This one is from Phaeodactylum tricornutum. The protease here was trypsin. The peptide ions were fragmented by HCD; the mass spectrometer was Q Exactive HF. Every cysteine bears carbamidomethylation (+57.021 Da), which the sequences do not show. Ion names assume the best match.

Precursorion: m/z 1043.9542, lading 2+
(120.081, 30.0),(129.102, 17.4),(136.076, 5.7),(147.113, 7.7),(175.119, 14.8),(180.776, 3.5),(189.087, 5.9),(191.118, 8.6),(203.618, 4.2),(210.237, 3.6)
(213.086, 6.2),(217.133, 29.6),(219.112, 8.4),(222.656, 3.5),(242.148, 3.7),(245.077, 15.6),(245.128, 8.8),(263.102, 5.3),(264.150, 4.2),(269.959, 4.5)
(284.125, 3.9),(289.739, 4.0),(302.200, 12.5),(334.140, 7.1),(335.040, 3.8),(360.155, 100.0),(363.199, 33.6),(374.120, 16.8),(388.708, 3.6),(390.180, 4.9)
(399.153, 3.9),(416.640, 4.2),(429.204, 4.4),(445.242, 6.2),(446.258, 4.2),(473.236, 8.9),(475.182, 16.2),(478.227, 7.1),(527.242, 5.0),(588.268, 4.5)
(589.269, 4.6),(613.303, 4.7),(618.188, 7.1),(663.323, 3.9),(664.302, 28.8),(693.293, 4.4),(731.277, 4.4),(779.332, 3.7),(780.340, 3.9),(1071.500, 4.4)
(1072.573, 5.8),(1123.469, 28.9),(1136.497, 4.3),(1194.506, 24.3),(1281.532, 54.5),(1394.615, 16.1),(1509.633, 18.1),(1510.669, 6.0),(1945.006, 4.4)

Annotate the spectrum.
120.081 (imm(F)), 175.119 (y1+), 189.087 (TS internal), 191.118 (a2+), 213.086 (DP internal), 219.112 (b2+), 245.077 (ED internal), 245.128 (y2-NH3+), 263.102 (FD internal), 334.140 (b3+), 360.155 (FDP internal), 363.199 (y3+), 475.182 (DPFD internal), 478.227 (y4+), 664.302 (y5+), 693.293 (b6+), 779.332 (y6+), 1123.469 (y9+), 1194.506 (y10+), 1281.532 (y11+), 1394.615 (y12+), 1509.633 (y13+)

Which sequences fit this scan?
AFDPFDLSASQEDWDTSR, secure, 99%

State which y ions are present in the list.
y1, y3, y4, y5, y6, y9, y10, y11, y12 and y13.

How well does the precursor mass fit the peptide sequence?
Calculation gives m/z 1043.9531, hence an error of +1.1 ppm.

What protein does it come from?
MHD domain-containing protein (PTTT1_LOCUS26029, A0A8J9S881), residues 6 to 23.